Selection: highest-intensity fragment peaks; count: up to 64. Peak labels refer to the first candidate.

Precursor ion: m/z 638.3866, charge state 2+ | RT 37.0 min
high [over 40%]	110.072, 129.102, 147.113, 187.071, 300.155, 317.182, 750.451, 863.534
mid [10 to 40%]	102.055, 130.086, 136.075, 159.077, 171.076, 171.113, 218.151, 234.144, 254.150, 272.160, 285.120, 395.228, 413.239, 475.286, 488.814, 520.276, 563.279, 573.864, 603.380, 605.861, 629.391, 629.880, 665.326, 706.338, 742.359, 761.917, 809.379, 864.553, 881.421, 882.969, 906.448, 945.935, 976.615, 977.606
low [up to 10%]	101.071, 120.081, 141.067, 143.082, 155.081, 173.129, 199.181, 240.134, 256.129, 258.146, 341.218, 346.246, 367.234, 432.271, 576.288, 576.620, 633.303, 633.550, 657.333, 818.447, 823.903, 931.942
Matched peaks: y1+ +K (147.113) | y2+ +A (218.151) | y3+ +K (346.246) | y4+ +E (475.286) | y5+ +K (603.380) | y6+ +F (750.451) | y7+ +L (863.534) | y7++ (432.271) | y8+ +I (976.615) | y8++ (488.814) | y10++ +GI (573.864) | b2+ +EG (187.071) | b3+ +I (300.155) | b4+ +I (413.239) | y1-H2O+ (129.102) | y1-NH3+ (130.086) | b4-H2O+ (395.228) | a1+ (102.055) | a2+ (159.077) | a3+ (272.160) | p-NH3++ (629.880) | internal GI (171.113) | internal KE-H2O (240.134) | internal KE (258.146) | imm. F (120.081)
Likeliest peptide: EGIILFKEKAK [confident, 99%]
Chemical formula: C60H102N14O16; Mass error: -0.9 ppm; Bond coverage: 10 of 10; From protein: Lupus La protein homolog (Ssb, P32067); Location: 269-279; Species: Mus musculus

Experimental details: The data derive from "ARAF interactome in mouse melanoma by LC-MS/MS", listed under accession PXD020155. Organism of origin: Mus musculus. Conditions of this sample: strain: NRAS-mutated mouse melanoma cells; material: cultured melanoma cells; medium: HAM F-12 with 10% fetal bovine serum; extract: anti-ARAF immunoprecipitation, on-bead tryptic digest. Protein cleavage by trypsin. Instrument: Q Exactive HF-X, HCD.